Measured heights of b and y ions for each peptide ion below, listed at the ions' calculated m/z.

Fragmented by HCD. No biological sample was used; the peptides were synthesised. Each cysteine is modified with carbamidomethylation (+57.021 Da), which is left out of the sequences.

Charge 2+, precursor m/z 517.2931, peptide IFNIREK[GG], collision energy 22
261.16 / 40 b2
375.20 / 12 b3
387.22 / 6 y5++
390.20 / 5 y2
460.75 / 21 y6++
488.29 / 3 b4
546.30 / 16 y3
644.39 / 7 b5
659.38 / 14 y4
773.43 / 100 y5
920.49 / 24 y6

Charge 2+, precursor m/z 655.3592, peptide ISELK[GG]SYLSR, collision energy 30
175.12 / 10 y1
201.12 / 16 b2
262.15 / 25 y2
330.17 / 22 b3
375.24 / 13 y3
434.24 / 11 y6++
443.25 / 7 b4
490.78 / 31 y7++
538.30 / 22 y4
555.30 / 10 y8++
598.82 / 47 y9++
625.33 / 100 y5
685.39 / 12 b5
772.42 / 4 b6
867.47 / 69 y6
935.48 / 6 b7
980.55 / 37 y7
1048.57 / 8 b8
1109.59 / 26 y8
1196.63 / 29 y9

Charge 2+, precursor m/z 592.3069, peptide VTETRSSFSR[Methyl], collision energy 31
189.13 / 21 y1
201.12 / 11 b2
276.17 / 2 y2
427.73 / 100 y7++
492.25 / 4 y8++
510.27 / 6 y4
542.77 / 6 y9++
587.31 / 5 b5
597.30 / 17 y5
761.38 / 2 b7
908.45 / 7 b8
995.48 / 16 b9

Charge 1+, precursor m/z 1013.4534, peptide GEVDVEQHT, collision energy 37
187.07 / 87 b2
257.12 / 100 y2
286.14 / 36 b3
385.18 / 7 y3
401.17 / 82 b4
500.24 / 26 b5
514.23 / 8 y4
613.29 / 6 y5
629.28 / 10 b6
894.40 / 3 b8

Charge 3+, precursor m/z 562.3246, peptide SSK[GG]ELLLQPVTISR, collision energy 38
175.07 / 1 b2
175.12 / 7 y1
262.15 / 4 y2
336.71 / 6 y6++
375.24 / 5 y3
386.71 / 1 b6++
417.21 / 2 b3
476.28 / 30 y4
546.25 / 4 b4
575.35 / 15 y5
659.34 / 11 b5
672.40 / 100 y6
772.42 / 17 b6
800.46 / 8 y7
885.50 / 4 b7
913.55 / 3 y8